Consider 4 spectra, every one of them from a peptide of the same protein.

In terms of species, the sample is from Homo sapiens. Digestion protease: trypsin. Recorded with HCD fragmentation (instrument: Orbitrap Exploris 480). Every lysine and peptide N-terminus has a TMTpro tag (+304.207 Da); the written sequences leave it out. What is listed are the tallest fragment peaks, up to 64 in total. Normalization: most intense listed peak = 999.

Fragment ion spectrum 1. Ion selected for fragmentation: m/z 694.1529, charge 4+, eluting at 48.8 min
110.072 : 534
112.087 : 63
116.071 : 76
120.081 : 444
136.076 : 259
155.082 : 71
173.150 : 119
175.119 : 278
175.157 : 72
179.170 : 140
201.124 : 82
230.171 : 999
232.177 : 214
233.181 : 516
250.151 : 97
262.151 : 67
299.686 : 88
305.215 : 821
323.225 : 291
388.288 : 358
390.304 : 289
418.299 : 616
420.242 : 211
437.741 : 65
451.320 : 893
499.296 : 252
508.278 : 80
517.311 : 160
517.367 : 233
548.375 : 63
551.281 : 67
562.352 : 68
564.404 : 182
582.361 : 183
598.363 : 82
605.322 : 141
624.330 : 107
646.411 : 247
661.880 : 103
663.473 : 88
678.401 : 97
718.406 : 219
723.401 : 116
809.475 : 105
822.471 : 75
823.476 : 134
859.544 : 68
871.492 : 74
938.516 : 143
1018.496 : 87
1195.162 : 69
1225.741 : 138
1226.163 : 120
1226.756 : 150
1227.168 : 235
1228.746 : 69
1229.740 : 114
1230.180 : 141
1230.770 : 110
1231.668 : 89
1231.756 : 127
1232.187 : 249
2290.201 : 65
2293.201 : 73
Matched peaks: y1 +K 451.320 | y2 +M 582.361 | b1 +I 418.299 | b2 +V 517.367 | b3 +E 646.411 | b4 +Y 809.475 | b5 +E 938.516 | a1 390.304 | imm Y 136.076 | intact tag 305.215
Match: IVEYEKEMEKMK
How sure: high

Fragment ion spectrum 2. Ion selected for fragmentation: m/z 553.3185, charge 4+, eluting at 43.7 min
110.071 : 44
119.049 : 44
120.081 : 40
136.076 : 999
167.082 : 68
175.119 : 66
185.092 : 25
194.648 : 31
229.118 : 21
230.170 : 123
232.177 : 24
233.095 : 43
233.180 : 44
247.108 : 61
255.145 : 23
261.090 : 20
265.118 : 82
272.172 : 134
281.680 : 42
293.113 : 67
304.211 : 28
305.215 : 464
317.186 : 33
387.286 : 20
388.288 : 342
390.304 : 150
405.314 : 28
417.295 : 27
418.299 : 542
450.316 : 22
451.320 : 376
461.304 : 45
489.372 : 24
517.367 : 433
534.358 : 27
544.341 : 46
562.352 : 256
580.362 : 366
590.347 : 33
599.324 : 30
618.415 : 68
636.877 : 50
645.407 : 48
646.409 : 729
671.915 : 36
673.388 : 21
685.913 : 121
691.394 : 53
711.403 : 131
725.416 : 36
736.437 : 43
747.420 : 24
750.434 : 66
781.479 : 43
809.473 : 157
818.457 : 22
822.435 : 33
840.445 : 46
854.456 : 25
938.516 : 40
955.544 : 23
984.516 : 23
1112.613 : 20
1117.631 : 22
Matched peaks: y1 +K 451.320 | y2 +E 580.362 | y3 +M 711.403 | y4 +E 840.445 | y5++ +K 636.877 | b1 +I 418.299 | b2 +V 517.367 | b3 +E 646.409 | b4 +Y 809.473 | b5 +E 938.516 | b6++ +K 685.913 | b7++ +E 750.434 | y2-H2O 562.352 | y2-H2O++ 281.680 | y4-H2O 822.435 | a1 390.304 | a2 489.372 | a3 618.415 | a4 781.479 | internal VE 229.118 | internal EM-CO 233.095 | internal EM 261.090 | internal EY-CO 265.118 | internal EY 293.113 | internal EKE-H2O 673.388 | internal EKE 691.394 | internal YEK 725.416 | internal EYEK 854.456 | imm Y 136.076 | intact tag 305.215
Match: IVEYEKEMEK
How sure: high

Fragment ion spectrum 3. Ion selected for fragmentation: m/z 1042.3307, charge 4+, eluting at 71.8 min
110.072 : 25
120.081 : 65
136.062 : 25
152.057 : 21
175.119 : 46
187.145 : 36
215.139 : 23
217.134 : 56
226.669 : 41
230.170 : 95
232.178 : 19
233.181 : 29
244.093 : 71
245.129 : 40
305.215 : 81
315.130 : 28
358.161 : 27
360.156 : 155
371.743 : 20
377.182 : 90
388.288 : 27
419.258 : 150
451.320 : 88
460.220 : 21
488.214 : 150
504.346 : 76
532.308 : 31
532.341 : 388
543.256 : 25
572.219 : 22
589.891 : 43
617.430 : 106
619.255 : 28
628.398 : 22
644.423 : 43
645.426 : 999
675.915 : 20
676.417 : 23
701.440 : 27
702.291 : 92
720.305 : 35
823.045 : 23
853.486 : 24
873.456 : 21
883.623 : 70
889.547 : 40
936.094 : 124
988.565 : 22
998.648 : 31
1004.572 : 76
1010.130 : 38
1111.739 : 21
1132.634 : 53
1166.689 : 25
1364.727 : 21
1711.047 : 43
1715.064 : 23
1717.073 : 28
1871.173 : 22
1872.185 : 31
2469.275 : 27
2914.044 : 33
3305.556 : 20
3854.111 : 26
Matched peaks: y1 +K 451.320 | y2 +K 883.623 | y3 +D 998.648 | y4 +L 1111.739 | y6++ +TK 823.045 | y8 +PE 1871.173 | y8++ 936.094 | y12++ 1166.689 | b1 +N 419.258 | b2 +L 532.341 | b3 +I 645.426 | b5 +PF 889.547 | b6 +D 1004.572 | b7 +Q 1132.634 | b9 +MT 1364.727 | b3-NH3 628.398 | a2 504.346 | a3 617.430 | internal TI-CO 187.145 | internal TI 215.139 | internal PF-CO 217.134 | internal DQ 244.093 | internal PF 245.129 | internal NEA 315.130 | internal IED 358.161 | internal PFD 360.156 | internal PFDQ 488.214 | internal PFDQM 619.255 | internal PFDQMT 720.305 | internal PETKLD 988.565 | imm F 120.081 | intact tag 305.215 | y8 isotope 1872.185
Match: NLIPFDQMTIEDLNEAFPETKLDKK
How sure: high

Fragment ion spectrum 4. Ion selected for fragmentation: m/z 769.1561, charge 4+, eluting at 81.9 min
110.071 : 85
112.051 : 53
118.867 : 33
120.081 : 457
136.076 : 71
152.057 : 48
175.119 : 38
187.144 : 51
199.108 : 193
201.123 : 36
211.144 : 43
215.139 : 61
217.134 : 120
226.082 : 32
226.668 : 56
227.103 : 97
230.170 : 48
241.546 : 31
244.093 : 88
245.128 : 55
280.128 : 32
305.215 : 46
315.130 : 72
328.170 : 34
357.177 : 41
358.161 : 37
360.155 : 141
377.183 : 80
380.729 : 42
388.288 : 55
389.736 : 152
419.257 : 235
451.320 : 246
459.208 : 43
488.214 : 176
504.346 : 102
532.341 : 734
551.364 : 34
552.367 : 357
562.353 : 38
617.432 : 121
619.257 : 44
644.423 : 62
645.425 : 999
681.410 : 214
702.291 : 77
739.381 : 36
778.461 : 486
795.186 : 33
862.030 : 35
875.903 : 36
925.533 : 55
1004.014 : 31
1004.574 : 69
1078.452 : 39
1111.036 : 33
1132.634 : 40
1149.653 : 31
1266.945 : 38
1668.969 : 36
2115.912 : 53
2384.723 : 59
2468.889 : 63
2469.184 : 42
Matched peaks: y1 +K 451.320 | y2 +T 552.367 | y3 +E 681.410 | y4 +P 778.461 | y4++ 389.736 | y5 +F 925.533 | b1 +N 419.257 | b2 +L 532.341 | b3 +I 645.425 | b6 +PFD 1004.574 | b7 +Q 1132.634 | y4-H2O++ 380.729 | a2 504.346 | a3 617.432 | internal TI-CO 187.144 | internal PE-CO 199.108 | internal IP 211.144 | internal TI 215.139 | internal PF-CO 217.134 | internal PE 227.103 | internal DQ 244.093 | internal PF 245.128 | internal NEA 315.130 | internal LNE 357.177 | internal IED 358.161 | internal PFD 360.155 | internal TIED 459.208 | internal PFDQ 488.214 | internal PFDQM 619.257 | imm F 120.081 | intact tag 305.215
Match: NLIPFDQMTIEDLNEAFPETK
How sure: high

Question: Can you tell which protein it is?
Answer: ATP synthase peripheral stalk subunit d, mitochondrial (ATP5PD, O75947).

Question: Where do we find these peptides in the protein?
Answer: IVEYEKEMEK (112-121), IVEYEKEMEKMK (112-123), NLIPFDQMTIEDLNEAFPETK (124-144), NLIPFDQMTIEDLNEAFPETKLDKK (124-148).

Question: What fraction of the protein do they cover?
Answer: The protein has 161 residues and they cover 37 of them (23%).